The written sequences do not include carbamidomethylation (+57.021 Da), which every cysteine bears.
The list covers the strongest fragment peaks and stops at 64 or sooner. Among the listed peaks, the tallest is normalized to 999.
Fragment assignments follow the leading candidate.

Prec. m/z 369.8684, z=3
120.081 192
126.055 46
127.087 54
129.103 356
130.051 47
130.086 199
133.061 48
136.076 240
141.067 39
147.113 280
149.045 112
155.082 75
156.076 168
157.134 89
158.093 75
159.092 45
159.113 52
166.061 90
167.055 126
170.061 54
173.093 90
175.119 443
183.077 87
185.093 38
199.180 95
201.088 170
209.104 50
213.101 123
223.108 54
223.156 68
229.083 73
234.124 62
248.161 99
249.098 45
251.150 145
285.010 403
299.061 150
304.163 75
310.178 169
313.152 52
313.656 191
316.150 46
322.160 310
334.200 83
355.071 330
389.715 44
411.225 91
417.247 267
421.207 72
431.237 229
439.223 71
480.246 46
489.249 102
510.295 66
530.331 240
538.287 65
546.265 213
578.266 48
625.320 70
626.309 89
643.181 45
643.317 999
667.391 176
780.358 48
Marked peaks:
175.12  y1
304.16  y2
417.25  y3
530.33  y4
667.39  y5
334.20  y5(2+)
313.15  b3
578.27  b5
158.09  y1-NH3
389.72  y6-NH3(2+)
Peptide: PNTQHLIER
Est. probability: 99%
Mods: none; Calculated monoisotopic mass: 1106.5833 Da; Error: +0.1 ppm; Share of listed intensity explained: 17%; Bond coverage: 6 of 8; Taxon: Bombyx mori; Precursor neutral mass: 1106.583 Da; Order taken from the database: P1-T3

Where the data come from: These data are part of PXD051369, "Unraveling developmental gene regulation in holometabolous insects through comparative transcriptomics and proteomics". Species: Bombyx mori. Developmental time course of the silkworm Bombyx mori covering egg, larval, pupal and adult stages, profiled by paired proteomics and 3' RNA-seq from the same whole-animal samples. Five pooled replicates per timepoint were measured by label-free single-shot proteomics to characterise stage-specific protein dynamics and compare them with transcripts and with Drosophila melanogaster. The sample was digested using trypsin. Spectra were recorded on Orbitrap Exploris 480 using HCD fragmentation.